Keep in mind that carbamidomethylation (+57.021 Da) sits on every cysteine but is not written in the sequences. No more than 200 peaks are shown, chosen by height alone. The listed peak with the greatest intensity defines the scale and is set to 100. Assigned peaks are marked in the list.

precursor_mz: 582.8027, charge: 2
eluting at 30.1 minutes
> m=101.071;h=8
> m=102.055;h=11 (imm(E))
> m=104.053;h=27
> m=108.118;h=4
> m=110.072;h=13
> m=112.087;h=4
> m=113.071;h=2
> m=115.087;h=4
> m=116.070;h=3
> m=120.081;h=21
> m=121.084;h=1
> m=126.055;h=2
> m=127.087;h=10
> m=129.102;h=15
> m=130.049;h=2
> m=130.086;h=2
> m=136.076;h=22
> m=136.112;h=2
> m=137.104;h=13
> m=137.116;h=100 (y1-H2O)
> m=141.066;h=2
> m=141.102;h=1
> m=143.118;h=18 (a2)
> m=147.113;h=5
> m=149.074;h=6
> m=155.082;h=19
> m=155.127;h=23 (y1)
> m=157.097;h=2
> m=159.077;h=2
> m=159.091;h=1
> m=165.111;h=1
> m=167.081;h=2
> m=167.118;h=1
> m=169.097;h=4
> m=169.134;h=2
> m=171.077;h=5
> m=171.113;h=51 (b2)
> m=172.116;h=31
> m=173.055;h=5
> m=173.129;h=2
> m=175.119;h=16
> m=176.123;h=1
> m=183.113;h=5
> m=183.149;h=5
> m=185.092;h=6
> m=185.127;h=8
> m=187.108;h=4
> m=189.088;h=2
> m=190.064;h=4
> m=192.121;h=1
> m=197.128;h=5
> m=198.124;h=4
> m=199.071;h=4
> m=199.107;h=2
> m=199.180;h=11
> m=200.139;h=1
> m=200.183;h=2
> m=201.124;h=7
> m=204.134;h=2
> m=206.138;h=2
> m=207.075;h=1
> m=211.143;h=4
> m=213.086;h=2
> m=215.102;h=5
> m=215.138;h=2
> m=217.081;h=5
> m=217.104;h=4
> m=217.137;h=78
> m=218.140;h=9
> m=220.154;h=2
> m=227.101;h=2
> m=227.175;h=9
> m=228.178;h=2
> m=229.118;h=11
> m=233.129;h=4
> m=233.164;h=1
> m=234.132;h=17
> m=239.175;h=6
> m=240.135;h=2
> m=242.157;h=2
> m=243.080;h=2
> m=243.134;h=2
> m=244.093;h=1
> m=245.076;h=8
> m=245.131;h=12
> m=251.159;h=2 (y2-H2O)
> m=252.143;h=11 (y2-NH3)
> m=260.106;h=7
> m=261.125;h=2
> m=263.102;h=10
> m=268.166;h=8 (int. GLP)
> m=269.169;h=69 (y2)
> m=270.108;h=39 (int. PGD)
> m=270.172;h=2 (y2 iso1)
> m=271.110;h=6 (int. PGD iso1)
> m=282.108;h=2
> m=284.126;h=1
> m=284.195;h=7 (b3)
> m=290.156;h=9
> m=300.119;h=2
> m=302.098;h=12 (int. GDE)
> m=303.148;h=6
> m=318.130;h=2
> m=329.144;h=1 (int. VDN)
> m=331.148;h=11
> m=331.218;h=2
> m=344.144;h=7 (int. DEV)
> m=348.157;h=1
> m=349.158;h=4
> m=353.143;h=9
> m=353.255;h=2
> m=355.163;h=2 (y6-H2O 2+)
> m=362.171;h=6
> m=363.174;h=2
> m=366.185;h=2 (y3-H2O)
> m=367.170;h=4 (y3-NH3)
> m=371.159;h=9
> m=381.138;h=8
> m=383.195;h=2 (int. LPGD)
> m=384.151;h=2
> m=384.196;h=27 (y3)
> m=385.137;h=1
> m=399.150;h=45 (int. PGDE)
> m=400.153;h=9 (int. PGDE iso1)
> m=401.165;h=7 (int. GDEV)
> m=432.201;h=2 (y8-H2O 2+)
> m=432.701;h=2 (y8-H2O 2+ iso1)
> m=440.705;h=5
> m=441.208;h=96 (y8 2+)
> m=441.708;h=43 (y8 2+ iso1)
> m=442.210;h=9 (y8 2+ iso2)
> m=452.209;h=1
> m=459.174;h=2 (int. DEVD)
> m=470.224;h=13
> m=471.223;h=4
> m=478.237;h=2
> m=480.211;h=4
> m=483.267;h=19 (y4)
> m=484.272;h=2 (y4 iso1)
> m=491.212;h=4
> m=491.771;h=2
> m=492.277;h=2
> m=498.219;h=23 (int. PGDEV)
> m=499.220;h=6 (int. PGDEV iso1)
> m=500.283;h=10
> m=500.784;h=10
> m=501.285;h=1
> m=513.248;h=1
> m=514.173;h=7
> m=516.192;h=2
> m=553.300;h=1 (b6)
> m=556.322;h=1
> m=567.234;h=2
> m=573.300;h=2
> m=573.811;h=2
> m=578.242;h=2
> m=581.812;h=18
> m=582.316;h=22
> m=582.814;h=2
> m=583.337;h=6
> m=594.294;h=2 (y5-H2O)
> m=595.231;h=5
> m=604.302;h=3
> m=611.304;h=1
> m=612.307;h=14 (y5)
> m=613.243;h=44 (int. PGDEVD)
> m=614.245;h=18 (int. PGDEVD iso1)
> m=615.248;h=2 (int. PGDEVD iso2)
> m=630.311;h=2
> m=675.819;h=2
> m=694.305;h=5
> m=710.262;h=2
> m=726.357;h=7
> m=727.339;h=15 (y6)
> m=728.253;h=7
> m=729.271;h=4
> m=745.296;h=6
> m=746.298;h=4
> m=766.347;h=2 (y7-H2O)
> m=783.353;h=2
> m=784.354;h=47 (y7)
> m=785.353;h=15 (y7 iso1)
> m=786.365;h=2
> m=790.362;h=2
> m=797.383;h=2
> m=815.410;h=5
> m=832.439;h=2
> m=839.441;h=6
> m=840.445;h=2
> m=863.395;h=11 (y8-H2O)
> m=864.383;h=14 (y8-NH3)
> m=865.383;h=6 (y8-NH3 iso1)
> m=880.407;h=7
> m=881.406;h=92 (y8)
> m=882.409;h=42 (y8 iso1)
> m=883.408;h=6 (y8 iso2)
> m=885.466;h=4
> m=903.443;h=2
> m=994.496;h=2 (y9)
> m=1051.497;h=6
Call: LGLPGDEVDNK[Label:13C(6)15N(2)]
How sure: 0.99
Formula: C43[13C]6H81N11[15N]2O19
Theoretical neutral mass: 1163.5914 Da
Matched intensity: 54%
Bond coverage: 9 of 10
Taxon: Homo sapiens

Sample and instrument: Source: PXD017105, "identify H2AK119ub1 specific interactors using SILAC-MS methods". The sample under study is from Homo sapiens. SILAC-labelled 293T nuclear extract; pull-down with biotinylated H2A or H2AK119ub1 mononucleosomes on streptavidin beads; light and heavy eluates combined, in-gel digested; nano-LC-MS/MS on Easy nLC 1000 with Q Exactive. The sample: strain: HEK293T; material: nuclear extract pull-down; extract: mononucleosome pull-down, in-gel digest; bait: H2AK119ub1 mononucleosome and unmodified H2A mononucleosome mixed. The proteins underwent trypsin digestion. Spectra from Q Exactive, fragmentation method HCD.